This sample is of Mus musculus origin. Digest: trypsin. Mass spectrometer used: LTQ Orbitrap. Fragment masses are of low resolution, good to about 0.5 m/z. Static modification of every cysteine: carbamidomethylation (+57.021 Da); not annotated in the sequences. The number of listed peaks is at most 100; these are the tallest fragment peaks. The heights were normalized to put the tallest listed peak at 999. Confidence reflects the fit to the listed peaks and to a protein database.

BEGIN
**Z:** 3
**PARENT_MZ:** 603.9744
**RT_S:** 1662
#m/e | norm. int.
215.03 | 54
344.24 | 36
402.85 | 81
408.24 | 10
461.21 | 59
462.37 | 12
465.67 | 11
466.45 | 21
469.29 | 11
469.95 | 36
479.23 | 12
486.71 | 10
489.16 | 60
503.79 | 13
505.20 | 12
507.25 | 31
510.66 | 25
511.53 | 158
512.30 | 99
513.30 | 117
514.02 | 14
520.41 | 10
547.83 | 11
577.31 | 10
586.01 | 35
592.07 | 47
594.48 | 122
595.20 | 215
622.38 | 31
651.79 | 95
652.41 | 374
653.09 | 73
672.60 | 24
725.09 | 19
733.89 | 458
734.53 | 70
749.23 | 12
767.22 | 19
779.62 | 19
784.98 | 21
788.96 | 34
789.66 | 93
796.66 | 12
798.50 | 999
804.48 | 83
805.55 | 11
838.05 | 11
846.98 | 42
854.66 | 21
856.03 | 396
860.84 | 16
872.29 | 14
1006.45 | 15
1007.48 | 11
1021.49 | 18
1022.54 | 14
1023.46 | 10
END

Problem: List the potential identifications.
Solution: VDEYDYSK[Label:13C(6)]PIQGQQK[Label:13C(6)] (prob. 0.99)

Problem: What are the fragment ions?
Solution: 215.03 (b2+) | 344.24 (b3+) | 402.85 (y7++) | 466.45 (y4+) | 469.95 (y8++) | 489.16 (b4-H2O+) | 507.25 (b4+) | 513.30 (y9++) | 586.01 (y10-H2O++) | 594.48 (y5+) | 595.20 (y10++) | 622.38 (b5+) | 652.41 (y11++) | 733.89 (y12++) | 789.66 (y13-H2O++) | 798.50 (y13++) | 804.48 (y7+) | 805.55 (y7+ iso1) | 846.98 (y14-H2O++) | 856.03 (y14++)

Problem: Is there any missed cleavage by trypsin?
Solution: No, none.

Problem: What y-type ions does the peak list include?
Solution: y4, y5, y7, y8, y9, y10, y11, y12, y13 and y14.

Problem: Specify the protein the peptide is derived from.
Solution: Succinate dehydrogenase [ubiquinone] flavoprotein subunit, mitochondrial (Sdha, Q8K2B3), residues 601 to 615.